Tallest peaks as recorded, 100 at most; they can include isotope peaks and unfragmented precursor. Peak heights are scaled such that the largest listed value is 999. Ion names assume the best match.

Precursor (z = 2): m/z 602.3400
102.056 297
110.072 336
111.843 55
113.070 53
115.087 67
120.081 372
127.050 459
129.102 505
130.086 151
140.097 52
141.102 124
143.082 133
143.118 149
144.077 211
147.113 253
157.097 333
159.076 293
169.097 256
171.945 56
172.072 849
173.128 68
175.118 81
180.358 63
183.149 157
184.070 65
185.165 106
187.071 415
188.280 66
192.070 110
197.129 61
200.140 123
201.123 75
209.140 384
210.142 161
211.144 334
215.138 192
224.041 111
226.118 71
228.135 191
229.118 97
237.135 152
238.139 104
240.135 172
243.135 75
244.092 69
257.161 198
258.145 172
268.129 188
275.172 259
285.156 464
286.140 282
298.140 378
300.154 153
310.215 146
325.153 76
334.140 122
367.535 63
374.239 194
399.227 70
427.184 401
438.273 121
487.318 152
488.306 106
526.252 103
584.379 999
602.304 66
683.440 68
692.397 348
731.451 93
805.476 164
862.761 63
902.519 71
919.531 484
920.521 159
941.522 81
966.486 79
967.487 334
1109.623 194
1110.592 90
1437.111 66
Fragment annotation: no ion series assigned
Candidate peptides: no peptide assigned
Measured neutral mass: 1202.665 Da

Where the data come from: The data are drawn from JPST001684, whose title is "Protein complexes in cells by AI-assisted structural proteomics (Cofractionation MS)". Derived from Bacillus subtilis subsp. subtilis str. 168. Experimental condition: strain: 168. Enzyme: trypsin. Which instrument? Q Exactive.